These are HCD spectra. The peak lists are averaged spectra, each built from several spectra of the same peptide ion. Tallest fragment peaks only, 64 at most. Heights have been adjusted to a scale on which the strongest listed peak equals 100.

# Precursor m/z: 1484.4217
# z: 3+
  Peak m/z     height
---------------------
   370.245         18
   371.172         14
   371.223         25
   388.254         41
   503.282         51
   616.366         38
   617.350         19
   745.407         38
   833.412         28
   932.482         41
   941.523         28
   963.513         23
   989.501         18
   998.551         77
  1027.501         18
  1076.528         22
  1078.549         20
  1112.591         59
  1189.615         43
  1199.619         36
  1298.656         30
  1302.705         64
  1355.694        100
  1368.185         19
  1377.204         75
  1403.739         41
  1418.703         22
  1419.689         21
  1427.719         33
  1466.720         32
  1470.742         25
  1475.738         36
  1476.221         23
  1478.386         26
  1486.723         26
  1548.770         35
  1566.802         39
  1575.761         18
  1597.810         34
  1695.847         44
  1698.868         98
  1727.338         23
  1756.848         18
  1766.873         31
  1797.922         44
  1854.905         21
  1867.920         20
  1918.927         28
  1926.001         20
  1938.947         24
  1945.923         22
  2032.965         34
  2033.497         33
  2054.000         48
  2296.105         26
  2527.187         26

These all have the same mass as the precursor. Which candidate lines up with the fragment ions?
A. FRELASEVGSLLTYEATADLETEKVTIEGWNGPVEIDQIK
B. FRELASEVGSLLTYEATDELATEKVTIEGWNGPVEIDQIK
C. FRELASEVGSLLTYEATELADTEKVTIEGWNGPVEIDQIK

FRELASEVGSLLTYEATADLETEKVTIEGWNGPVEIDQIK, option A. Matched b and y ion counts: 36 for A, 32 for B and 32 for C.

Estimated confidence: 99%
Peak annotations:
| m/z | ion |
|---|---|
| 388.254 | y3 |
| 503.282 | y4 |
| 616.366 | y5 |
| 745.407 | y6 |
| 941.523 | y8 |
| 998.551 | y9 |
| 1112.591 | y10 |
| 1298.656 | y11 |
| 1355.694 | y12 |
| 1597.810 | y14 |
| 1698.868 | y15 |
| 1797.922 | y16 |
| 1926.001 | y17 |
| 963.513 | y17++ |
| 1078.549 | y19++ |
| 1199.619 | y21++ |
| 617.350 | b5 |
| 833.412 | b7 |
| 932.482 | b8 |
| 989.501 | b9 |
| 1076.528 | b10 |
| 1189.615 | b11 |
| 1302.705 | b12 |
| 1403.739 | b13 |
| 1566.802 | b14 |
| 1695.847 | b15 |
| 1766.873 | b16 |
| 1867.920 | b17 |
| 1938.947 | b18 |
| 2054.000 | b19 |
| 1027.501 | b19++ |
| 2296.105 | b21 |
| 1377.204 | b25++ |
| 1427.719 | b26++ |
| 1548.770 | b28++ |
| 1727.338 | b31++ |
| 370.245 | y3-H2O |
| 371.223 | y3-NH3 |
| 1466.720 | y13-H2O |
| 1368.185 | b25-H2O++ |
| 1418.703 | b26-H2O++ |
| 1475.738 | b27-NH3++ |
| 1478.386 | precursor-H2O+++ |
| 1476.221 | b27-NH3++ isotope |